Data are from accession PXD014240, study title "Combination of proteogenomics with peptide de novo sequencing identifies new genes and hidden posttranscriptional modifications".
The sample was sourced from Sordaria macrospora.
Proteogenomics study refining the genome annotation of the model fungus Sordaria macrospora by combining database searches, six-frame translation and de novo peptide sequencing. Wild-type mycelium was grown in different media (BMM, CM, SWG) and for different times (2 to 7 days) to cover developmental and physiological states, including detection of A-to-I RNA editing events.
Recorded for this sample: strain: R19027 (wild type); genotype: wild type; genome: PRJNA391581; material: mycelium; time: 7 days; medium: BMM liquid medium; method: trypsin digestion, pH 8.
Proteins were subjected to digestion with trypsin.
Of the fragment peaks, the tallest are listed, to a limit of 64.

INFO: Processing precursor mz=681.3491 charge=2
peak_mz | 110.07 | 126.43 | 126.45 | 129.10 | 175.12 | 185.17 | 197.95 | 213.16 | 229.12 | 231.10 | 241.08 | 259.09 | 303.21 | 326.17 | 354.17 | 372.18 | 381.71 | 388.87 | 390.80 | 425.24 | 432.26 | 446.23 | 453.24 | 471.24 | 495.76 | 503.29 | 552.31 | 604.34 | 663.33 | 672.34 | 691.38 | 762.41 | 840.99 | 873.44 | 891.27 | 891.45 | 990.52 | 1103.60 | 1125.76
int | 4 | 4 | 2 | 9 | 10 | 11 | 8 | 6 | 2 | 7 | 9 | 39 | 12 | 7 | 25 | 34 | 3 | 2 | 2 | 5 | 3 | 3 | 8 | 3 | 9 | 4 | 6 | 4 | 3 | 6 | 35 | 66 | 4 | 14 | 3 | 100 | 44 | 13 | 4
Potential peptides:
1. EELVEASTAEKR (0.99)
Modified residues: none | Elemental formula: C56H96N16O23 | Calculated monoisotopic mass: 1360.6834 Da | Mass error: +0.2 ppm | Explained intensity: 89% | Bond coverage: 10 of 11 | Protein: Heterokaryon incompatibility domain-containing protein (SMACR_08124, A0A8S8ZIJ3) | Position in protein: 680-691 | Taxon: Sordaria macrospora | Residues the ladder does not order: none
Peak annotations:
  175.12 y1 +R
  303.21 y2 +K
  432.26 y3 +E
  503.29 y4 +A
  604.34 y5 +T
  691.38 y6 +S
  762.41 y7 +A
  381.71 y7++
  891.45 y8 +E
  446.23 y8++
  990.52 y9 +V
  495.76 y9++
  1103.60 y10 +L
  552.31 y10++
  259.09 b2 +EE
  372.18 b3 +L
  471.24 b4 +V
  873.44 y8-H2O
  241.08 b2-H2O
  354.17 b3-H2O
  453.24 b4-H2O
  231.10 a2
  672.34 precursor-H2O++
  185.17 int LV-CO
  213.16 int LV
  229.12 int VE